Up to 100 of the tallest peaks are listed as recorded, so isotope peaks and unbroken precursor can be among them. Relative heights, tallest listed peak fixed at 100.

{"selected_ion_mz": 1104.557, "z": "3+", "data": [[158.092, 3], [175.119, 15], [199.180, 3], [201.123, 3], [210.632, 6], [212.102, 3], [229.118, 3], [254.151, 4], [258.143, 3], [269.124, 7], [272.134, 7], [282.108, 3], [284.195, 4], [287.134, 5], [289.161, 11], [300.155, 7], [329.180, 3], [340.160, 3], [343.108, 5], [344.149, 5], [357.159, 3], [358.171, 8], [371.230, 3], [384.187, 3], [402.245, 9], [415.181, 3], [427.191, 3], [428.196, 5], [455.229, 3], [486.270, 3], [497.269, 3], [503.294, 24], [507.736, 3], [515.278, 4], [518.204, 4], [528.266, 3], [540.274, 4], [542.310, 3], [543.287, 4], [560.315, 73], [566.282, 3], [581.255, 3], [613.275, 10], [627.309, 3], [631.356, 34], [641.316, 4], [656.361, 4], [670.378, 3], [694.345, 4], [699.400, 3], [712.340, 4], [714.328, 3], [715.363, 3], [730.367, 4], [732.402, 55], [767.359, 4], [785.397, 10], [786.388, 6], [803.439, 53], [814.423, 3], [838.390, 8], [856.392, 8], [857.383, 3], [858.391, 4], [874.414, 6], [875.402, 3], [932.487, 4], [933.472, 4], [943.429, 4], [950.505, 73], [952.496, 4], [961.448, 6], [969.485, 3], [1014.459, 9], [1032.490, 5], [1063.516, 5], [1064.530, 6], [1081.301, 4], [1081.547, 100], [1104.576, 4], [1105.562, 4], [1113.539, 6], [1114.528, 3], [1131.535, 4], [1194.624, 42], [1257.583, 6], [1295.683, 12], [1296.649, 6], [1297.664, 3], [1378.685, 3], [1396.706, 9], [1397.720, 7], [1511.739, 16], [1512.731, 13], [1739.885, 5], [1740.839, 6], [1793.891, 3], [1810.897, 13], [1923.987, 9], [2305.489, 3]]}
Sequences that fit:
1. GTQAC(+57.02)ITAASAVSGIIADLDTTIMFATAGTLNR (confidence 99%)
Monoisotopic mass: 3310.6537 Da
Bonds covered: 24 of 32
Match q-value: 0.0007
Precursor neutral mass: 3310.649 Da
Identified fragments: y1-NH3 158.092, y1 175.119, internal DL-CO 201.123, internal DL 229.118, internal SAV 258.143, b3-H2O 269.124, y2-NH3 272.134, internal GII 284.195, b3 287.134, y2 289.161, internal IAD 300.155, internal TLN 329.180, b4-H2O 340.160, b4 358.171, internal SGII 371.230, y3 402.245, internal ADLD 415.181, y4-NH3 486.270, y4 503.294, b5 518.204, y5-H2O 542.310, y5-NH3 543.287, y5 560.315, b6-H2O 613.275, y6 631.356, b7-H2O 714.328, y7-NH3 715.363, y7 732.402, y8 803.439, b9-H2O 856.392, b9-NH3 857.383, b9-NH3 iso1 858.391, b9 874.414, y9-H2O 932.487, y9-NH3 933.472, b10-H2O 943.429, y9 950.505, b10 961.448, b11-H2O 1014.459, b11 1032.490, y10-NH3 1064.530, y10 1081.547, b12-H2O 1113.539, b12-NH3 1114.528, b12 1131.535, y11 1194.624, b14-H2O 1257.583, y12 1295.683, y13 1396.706, y13 iso1 1397.720, y14 1511.739, y14 iso1 1512.731, y16 1739.885, y17-NH3 1793.891, y17 1810.897, y18 1923.987

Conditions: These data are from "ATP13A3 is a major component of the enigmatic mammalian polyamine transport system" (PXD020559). Organism: Cricetulus griseus. The sample: strain: CHO cells; material: cells; extract: membrane fraction. Proteins were cut into peptides with trypsin. The instrument was Q Exactive HF. Processing: isotope clusters collapsed and converted to charge 1; other peaks left as measured.